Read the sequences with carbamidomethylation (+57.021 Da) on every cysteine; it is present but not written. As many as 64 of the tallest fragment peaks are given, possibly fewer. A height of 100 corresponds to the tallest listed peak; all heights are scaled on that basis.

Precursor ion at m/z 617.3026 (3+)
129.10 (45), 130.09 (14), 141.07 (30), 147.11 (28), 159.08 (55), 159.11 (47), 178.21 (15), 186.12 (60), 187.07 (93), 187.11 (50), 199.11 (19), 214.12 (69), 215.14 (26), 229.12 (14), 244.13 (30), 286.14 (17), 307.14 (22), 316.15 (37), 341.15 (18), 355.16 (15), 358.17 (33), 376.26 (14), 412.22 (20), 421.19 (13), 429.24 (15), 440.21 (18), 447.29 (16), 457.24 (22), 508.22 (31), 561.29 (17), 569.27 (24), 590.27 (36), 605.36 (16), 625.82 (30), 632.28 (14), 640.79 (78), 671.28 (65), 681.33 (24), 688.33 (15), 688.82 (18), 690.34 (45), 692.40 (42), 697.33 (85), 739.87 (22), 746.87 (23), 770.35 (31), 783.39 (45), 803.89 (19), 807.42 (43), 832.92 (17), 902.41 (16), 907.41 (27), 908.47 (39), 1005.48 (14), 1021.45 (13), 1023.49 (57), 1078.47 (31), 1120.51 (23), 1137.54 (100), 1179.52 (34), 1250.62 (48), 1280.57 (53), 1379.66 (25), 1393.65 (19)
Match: SGVNVITTGNHVYSNCK
Confidence: 0.99
Mods: only the fixed ones; Elemental formula: C77H124N24O27S; Calculated monoisotopic mass: 1848.8788 Da; Matched intensity: 41%; Order taken from the database: S1-V3
Fragment matches: 129.10 is y1-H2O+, 130.09 is y1-NH3+, 147.11 is y1+, 244.13 is b3+, 307.14 is y2+, 341.15 is b4-NH3+, 358.17 is b4+, 421.19 is y3+, 429.24 is a5+, 440.21 is b5-NH3+, 457.24 is b5+, 508.22 is y4+, 590.27 is y10++, 632.28 is y11-NH3++, 640.79 is y11++, 671.28 is y5+, 688.33 is y12-H2O++, 688.82 is y12-NH3++, 697.33 is y12++, 746.87 is y13++, 770.35 is y6+, 803.89 is y14++, 907.41 is y7+, 1021.45 is y8+, 1078.47 is y9+, 1179.52 is y10+, 1280.57 is y11+, 1393.65 is y12+

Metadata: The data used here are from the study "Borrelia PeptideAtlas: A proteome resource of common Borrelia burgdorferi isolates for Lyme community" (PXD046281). Organism of origin: Borreliella burgdorferi. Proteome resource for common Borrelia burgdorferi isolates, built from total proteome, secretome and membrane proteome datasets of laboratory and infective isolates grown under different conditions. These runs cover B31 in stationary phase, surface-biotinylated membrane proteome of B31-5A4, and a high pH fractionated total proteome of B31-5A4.